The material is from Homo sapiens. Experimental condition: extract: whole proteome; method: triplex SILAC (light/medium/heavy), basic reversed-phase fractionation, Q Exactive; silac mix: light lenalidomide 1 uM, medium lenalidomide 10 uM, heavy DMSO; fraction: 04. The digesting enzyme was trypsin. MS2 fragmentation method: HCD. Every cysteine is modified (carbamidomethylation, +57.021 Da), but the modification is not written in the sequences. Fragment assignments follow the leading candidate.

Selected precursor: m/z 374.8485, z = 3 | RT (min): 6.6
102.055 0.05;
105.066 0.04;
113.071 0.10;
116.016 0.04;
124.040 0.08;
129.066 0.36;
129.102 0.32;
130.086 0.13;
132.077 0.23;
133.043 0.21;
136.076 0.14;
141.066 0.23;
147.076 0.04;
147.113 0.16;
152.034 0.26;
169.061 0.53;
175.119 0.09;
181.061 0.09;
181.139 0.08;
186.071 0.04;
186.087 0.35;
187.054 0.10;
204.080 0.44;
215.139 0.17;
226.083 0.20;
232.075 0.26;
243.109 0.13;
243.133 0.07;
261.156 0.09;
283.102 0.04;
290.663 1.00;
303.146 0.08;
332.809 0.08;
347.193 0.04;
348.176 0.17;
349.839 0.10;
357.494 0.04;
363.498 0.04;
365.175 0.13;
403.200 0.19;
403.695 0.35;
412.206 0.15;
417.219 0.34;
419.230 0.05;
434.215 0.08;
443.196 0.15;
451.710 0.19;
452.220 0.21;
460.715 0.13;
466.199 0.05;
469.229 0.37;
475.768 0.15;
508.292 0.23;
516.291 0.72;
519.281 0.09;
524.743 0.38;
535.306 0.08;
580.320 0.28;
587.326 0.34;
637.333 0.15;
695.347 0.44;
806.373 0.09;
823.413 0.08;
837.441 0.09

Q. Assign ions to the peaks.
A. y1 +K at 147.113, y3 +GG at 261.156, y5 +YR at 580.320, y5++ at 290.663, y6 +D at 695.347, y6++ at 348.176, y7 +Q at 823.413, y7++ at 412.206, y8++ +N at 469.229, b2 +GQ at 186.087, y1-H2O at 129.102, y1-NH3 at 130.086, y7-NH3 at 806.373, y7-H2O++ at 403.200, y7-NH3++ at 403.695, y8-NH3++ at 460.715, y9-NH3++ at 524.743, b2-NH3 at 169.061, b3-NH3 at 283.102, internal QN at 243.109, internal YRGG at 434.215, immonium Y at 136.076

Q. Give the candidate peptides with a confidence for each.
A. GQNQDYRGGK
Confidence in the match: near certain

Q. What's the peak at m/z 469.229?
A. Ion: y8++. m/z: 469.229. Corresponds to the last 8 residues (NQDYRGGK), charge 2+.

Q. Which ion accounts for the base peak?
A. What appears at m/z 290.663 is y5++, namely the last 5 residues (YRGGK), charge 2+.